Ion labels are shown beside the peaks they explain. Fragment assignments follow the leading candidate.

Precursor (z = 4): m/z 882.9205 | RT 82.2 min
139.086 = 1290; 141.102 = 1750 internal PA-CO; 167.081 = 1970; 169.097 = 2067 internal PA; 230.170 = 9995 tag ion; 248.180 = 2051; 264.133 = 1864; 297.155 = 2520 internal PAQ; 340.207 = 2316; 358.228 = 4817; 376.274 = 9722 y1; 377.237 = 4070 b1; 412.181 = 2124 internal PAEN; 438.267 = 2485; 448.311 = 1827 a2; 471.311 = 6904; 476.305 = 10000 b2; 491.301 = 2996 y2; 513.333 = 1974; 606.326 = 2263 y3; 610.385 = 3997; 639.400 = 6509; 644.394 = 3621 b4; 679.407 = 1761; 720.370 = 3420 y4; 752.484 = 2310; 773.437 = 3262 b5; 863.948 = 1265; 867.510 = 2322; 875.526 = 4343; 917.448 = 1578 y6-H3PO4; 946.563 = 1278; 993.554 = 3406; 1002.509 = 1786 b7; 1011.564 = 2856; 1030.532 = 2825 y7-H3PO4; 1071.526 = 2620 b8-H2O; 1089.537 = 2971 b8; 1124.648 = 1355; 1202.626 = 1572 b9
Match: (+229.16)-FVPAENDSILM(+15.99)NPAQDGEVQLS(+79.97)QNDDK(+229.16) (prob. 99%)
Elemental formula: C141[13C]8H237N36[15N]2O56PS
Mass error: -0.1 ppm
Matched intensity: 56%
Bonds covered: 11 of 26
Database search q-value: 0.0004
Protein: TP53-binding protein 1 (TP53BP1, Q12888)
Position in protein: 559-585
Measured neutral mass: 3527.653 Da
Residues the ladder does not order: P3-A4, N6-D7, L10-Q23

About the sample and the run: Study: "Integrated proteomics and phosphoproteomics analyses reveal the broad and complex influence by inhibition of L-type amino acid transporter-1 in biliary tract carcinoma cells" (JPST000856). Source organism: Homo sapiens. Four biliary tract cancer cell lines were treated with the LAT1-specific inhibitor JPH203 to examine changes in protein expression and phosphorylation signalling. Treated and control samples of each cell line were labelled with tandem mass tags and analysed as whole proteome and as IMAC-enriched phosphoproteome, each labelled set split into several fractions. Sample conditions: strain: KKU-213; material: biliary tract cancer cells; extract: IMAC phosphopeptide enrichment. Proteins were proteolysed with trypsin. The measurements were made on Q Exactive.